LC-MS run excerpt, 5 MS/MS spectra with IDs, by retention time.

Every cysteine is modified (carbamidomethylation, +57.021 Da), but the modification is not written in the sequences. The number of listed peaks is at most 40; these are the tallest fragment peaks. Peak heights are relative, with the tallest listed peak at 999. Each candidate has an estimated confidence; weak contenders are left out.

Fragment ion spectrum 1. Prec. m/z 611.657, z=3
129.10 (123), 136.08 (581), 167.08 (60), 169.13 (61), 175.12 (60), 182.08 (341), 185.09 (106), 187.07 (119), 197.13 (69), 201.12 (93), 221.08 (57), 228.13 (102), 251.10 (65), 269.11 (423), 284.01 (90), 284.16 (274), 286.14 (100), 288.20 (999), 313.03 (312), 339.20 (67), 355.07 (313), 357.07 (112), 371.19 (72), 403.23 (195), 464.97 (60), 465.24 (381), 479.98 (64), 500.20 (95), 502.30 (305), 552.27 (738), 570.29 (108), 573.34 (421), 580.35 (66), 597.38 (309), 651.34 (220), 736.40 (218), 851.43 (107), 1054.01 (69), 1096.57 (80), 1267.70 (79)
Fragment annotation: 175.12: y1+ +R | 288.20: y2+ +I | 403.23: y3+ +D | 502.30: y4+ +V | 573.34: y5+ +A | 736.40: y6+ +Y | 851.43: y7+ +D | 597.38: b5+ | 1096.57: b10+ | 339.20: b3-NH3+ | 580.35: b5-NH3+ | 167.08: PS-H2O internal | 185.09: PS internal | 187.07: AD internal | 228.13: LN internal | 286.14: AVD internal | 500.20: PSEAD internal | 136.08: Imm-Y
Putative peptide: KLNIQPSEADYAVDIR as its M+1 isotope (90%)
Monoisotopic mass: 1830.9476 Da
Species: Homo sapiens

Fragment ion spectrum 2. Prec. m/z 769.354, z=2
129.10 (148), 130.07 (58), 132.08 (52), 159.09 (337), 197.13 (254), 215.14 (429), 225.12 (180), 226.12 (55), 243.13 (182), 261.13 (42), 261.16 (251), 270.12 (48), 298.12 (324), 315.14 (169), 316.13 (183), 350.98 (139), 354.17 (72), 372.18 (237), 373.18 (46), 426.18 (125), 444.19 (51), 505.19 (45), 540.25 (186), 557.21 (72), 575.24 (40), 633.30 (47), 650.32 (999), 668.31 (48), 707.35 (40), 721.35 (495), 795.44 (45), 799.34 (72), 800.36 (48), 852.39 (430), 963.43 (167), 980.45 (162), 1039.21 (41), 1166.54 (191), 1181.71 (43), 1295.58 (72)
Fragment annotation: 261.16: y2+ +NK | 650.32: y5+ +PYE | 721.35: y6+ +A | 852.39: y7+ +M | 980.45: y8+ +Q | 1166.54: y9+ +W | 1295.58: y10+ +E | 243.13: b2+ +EI | 372.18: b3+ +E | 129.10: y1-H2O+ | 373.18: y3-NH3+ | 633.30: y5-NH3+ | 963.43: y8-NH3+ | 225.12: b2-H2O+ | 354.17: b3-H2O+ | 540.25: b4-H2O+ | 668.31: b5-H2O+ | 799.34: b6-H2O+ | 215.14: a2+ | 298.12: EW-H2O internal | 315.14: WQ internal | 316.13: EW internal | 426.18: EWQ-H2O internal | 444.19: EWQ internal | 159.09: Imm-W
Putative peptide: EIEWQMAPYENK (99%)
Monoisotopic mass: 1536.6919 Da
Species: Homo sapiens

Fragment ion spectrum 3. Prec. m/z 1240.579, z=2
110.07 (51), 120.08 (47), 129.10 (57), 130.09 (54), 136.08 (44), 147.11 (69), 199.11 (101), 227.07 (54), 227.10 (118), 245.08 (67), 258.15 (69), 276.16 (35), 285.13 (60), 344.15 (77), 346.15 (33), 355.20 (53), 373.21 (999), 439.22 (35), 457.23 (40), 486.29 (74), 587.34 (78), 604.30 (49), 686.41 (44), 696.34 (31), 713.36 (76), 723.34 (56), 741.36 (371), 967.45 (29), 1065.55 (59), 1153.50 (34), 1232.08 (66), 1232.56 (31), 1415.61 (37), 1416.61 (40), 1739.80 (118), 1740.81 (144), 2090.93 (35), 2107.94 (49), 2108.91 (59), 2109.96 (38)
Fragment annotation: 147.11: y1+ +K | 276.16: y2+ +E | 373.21: y3+ +P | 486.29: y4+ +I | 587.34: y5+ +T | 686.41: y6+ +V | 1065.55: y9+ +SYE | 1739.80: y15+ | 245.08: b2+ +ED | 344.15: b3+ +V | 457.23: b4+ +I | 604.30: b5+ +F | 741.36: b6+ +H | 967.45: b8+ +PE | 1153.50: b10+ +GE | 1415.61: b12+ +FD | 2107.94: b18+ | 129.10: y1-H2O+ | 130.09: y1-NH3+ | 258.15: y2-H2O+ | 355.20: y3-H2O+ | 227.07: b2-H2O+ | 439.22: b4-H2O+ | 723.34: b6-H2O+ | 713.36: a6+ | 199.11: PE-CO internal | 227.10: PE internal | 285.13: FH internal | 110.07: Imm-H | 120.08: Imm-F | 136.08: Imm-Y | 1416.61: b12+ 13C | 1740.81: y15+ 13C
Putative peptide: EDVIFHPEGEFDSYEVTIPEK (99%)
Monoisotopic mass: 2479.1431 Da
Species: Homo sapiens

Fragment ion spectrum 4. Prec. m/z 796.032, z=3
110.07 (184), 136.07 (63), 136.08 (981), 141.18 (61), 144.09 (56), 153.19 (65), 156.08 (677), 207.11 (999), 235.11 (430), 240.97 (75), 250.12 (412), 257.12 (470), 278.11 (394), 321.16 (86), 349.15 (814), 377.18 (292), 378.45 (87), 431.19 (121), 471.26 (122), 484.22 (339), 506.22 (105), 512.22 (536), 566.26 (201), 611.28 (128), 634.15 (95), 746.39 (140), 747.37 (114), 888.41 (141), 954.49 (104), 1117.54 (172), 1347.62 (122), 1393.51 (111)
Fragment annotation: 156.08: y1+ +H | 257.12: y2+ +T | 471.26: y4+ +TL | 746.39: y6+ +FQ | 954.49: y8+ +HA | 1117.54: y9+ +Y | 235.11: b2+ +AY | 349.15: b3+ +N | 512.22: b4+ +Y | 611.28: b5+ +V | 207.11: a2+ | 321.16: a3+ | 484.22: a4+ | 250.12: YN-CO internal | 278.11: YN internal | 377.18: NYV internal | 110.07: Imm-H | 136.08: Imm-Y
Putative peptide: AYNYVAQEVDDYHAFQTLTH as its M+1 isotope (90%)
Monoisotopic mass: 2384.0709 Da
Species: Homo sapiens

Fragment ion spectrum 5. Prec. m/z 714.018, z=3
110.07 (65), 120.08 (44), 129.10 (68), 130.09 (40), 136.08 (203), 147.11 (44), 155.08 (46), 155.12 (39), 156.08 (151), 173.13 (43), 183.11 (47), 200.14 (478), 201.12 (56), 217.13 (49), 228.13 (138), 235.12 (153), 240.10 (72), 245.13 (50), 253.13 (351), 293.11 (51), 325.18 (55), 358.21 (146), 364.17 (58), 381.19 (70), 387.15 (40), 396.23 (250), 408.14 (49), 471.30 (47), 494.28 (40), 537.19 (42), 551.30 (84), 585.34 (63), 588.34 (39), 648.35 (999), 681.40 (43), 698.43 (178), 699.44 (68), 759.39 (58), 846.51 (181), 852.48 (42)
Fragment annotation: 156.08: y1+ +H | 253.13: y2+ +P | 381.19: y3+ +Q | 494.28: y4+ +L | 551.30: y5+ +G | 648.35: y6+ +P | 228.13: b2+ +NL | 325.18: b3+ +P | 585.34: b5+ +FL | 698.43: b6+ +I | 235.12: y2-H2O+ | 364.17: y3-NH3+ | 759.39: y7-NH3+ | 681.40: b6-NH3+ | 200.14: a2+ | 155.08: PG internal | 217.13: PF-CO internal | 245.13: PF internal | 293.11: YE internal | 358.21: LPF internal | 387.15: EEQ internal | 396.23: QPGL internal | 408.14: EDY internal | 471.30: LPFL internal | 537.19: EDYE internal | 110.07: Imm-H | 120.08: Imm-F | 136.08: Imm-Y
Putative peptide: NLPFLIEDYEEQPGLQPH as its M+1 isotope (90%)
Monoisotopic mass: 2138.0320 Da
Species: Homo sapiens

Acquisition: Species: Homo sapiens. Ions fragmented via HCD.